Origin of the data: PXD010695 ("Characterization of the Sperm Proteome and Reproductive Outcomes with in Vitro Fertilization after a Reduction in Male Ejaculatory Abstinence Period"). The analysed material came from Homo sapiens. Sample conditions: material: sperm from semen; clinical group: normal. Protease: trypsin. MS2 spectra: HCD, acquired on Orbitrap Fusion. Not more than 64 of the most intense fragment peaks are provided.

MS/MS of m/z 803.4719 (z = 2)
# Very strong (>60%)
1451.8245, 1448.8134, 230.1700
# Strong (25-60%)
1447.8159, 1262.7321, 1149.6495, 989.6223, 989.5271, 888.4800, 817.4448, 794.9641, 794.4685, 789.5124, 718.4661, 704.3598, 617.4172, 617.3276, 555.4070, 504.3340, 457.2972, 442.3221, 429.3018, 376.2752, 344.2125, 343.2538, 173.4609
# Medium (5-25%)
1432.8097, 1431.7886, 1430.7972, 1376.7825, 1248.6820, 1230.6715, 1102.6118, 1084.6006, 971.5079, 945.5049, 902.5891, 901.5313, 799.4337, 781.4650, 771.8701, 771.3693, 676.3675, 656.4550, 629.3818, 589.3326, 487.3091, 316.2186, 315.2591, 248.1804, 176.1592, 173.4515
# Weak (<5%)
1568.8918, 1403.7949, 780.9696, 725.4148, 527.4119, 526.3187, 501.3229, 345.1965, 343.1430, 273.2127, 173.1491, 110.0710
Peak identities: 376.28 = y1, 504.33 = y2, 617.42 = y3, 718.47 = y4, 902.59 = y6, 989.62 = y7, 1149.65 = y8, 1262.73 = y9, 344.21 = b1, 457.30 = b2, 617.33 = b3, 704.36 = b4, 817.44 = b5, 888.48 = b6, 989.53 = b7, 1102.61 = b8, 1230.67 = b9, 487.31 = y2-NH3, 799.43 = b5-H2O, 1084.60 = b8-H2O, 316.22 = a1, 429.30 = a2, 589.33 = a3, 676.37 = a4, 794.47 = precursor-H2O++, 794.96 = precursor-NH3++, 230.17 = cleaved tag
Putative peptide: (+229.16)-NIC(+57.02)SLATIQK(+229.16)
P(correct): 99%
Mods: a TMT 6/10/11-plex tag on the N-terminus, carbamidomethylation on C3 and a TMT 6/10/11-plex tag on K10
Chemical formula: C64[13C]8H126N16[15N]2O20S
Precursor mass error: -2.1 ppm
Explained intensity: 61%
Bonds covered: 9 of 9
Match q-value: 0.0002
Neutral mass: 1604.929 Da